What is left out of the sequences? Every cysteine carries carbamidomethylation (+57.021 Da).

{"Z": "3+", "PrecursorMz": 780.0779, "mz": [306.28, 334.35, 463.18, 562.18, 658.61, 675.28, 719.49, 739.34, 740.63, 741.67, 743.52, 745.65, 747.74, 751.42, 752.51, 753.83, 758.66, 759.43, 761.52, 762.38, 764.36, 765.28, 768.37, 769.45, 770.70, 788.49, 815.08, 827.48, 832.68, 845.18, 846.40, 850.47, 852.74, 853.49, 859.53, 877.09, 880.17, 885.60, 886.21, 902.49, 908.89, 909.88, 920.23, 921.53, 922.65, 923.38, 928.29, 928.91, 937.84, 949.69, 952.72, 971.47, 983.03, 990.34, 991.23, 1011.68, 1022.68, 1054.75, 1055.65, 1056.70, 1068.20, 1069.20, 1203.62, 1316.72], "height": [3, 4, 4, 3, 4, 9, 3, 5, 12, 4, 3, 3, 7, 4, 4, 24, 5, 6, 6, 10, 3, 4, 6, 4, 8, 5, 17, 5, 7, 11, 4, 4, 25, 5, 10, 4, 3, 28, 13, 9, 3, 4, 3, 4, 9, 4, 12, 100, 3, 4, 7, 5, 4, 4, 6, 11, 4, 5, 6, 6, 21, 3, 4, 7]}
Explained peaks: 1068.20 b20^2+ | 740.63 b14^2+ | 1011.68 b19^2+ | 859.53 y8 | 675.28 y6 | 902.49 b9 | 832.68 b16^2+ | 1316.72 b13 | 1056.70 y20^2+ | 971.47 y18^2+ | 788.49 y7 | 1022.68 y9 | 1203.62 b12
Best hit: IIGIVTSFADDALYALDNEIGK
Confidence in the match: highly likely, 90%
Formula: C106H168N24O35; Calculated mass: 2337.2104 Da; Error: +0.6 ppm; Matched intensity: 21%; Bond coverage: 10 of 21; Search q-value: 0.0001; Order not fixed by the main ion series: G3-I4, V5-A9, D10-A12, D17-E19, G21-K22

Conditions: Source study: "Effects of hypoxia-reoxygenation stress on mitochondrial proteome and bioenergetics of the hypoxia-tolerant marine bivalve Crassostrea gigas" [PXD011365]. The sample is from Magallana gigas. The sample: material: gill mitochondria; extract: phosphoprotein-enriched mitochondrial proteins. Proteolytic enzyme: trypsin. The fragment scans are low resolution (about ±0.5 m/z).